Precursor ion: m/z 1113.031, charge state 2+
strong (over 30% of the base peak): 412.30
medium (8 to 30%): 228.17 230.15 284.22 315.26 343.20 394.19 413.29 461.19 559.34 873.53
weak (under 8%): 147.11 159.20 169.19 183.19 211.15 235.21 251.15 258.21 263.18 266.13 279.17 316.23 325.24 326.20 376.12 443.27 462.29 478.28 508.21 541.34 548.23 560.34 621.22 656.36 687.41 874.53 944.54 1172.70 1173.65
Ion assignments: 147.11 is y1+ | 315.26 is y3+ | 412.30 is y4+ | 559.34 is y5+ | 687.41 is y6+ | 873.53 is y7+ | 944.54 is y8+ | 1172.70 is y10+ | 228.17 is b2+ | 343.20 is b3+ | 621.22 is b5+ | 394.19 is y4-H2O+ | 541.34 is y5-H2O+ | 211.15 is b2-NH3+ | 325.24 is b3-H2O+ | 326.20 is b3-NH3+ | 478.28 is a4+ | 159.20 is imm. W | 413.29 is y4+ isotope | 560.34 is y5+ isotope | 874.53 is y7+ isotope | 1173.65 is y10+ isotope
Matches: {"LNDYDFDGIDLAWQFPPAK": "confident"}
PTMs: none
Molecular formula: C105H145N23O31
Calculated monoisotopic mass: 2224.0477 Da
Backbone bonds with an ion: 11 of 18
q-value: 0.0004
From protein: Chitinase-like protein EN03 isoform X1 (LOC413324, A0A7M7IRR6)
Residues: 147-165
Neutral mass: 2224.047 Da
Cleavage: one end was not made by the enzyme

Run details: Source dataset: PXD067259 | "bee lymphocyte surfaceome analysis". The biological source of the sample is Apis mellifera. The sample: material: hemocytes; extract: cell-surface tryptic shaving peptides. Digest: trypsin. Instrument = Orbitrap Exploris 240; fragmentation = HCD. Fragments were measured at unit resolution, so match them within 0.5 m/z.